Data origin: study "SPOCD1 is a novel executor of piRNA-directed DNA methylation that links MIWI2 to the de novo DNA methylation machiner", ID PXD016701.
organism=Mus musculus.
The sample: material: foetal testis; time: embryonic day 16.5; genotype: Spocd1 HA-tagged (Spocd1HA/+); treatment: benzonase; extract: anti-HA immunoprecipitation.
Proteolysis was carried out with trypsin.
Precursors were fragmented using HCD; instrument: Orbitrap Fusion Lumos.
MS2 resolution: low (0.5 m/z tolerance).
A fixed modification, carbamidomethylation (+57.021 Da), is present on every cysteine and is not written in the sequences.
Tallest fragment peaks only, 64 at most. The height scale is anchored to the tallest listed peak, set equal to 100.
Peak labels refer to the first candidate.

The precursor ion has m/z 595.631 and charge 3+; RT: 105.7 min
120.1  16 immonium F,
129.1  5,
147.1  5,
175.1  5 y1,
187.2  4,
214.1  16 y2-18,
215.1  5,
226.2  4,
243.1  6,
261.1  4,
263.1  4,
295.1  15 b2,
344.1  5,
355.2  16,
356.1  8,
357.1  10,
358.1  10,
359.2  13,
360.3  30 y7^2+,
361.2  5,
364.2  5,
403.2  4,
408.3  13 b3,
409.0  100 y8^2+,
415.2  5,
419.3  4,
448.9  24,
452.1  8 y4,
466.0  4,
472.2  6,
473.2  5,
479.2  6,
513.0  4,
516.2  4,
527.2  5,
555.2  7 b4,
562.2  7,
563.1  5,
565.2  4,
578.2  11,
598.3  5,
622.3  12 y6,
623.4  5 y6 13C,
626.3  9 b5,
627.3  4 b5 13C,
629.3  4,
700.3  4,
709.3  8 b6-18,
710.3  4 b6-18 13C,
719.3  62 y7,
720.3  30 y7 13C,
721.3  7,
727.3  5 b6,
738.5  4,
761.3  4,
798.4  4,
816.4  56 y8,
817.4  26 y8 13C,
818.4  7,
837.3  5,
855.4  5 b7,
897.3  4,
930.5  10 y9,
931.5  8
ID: FM(ox)LFATQNPPGLYGGR
ID confidence: high, 99%
Formula: C82H121N21O22S
Monoisotopic mass: 1783.8716 Da
Share of listed intensity explained: 63%
Bond coverage: 11 of 15
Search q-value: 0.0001
Species: Mus musculus
Precursor neutral mass: 1783.871 Da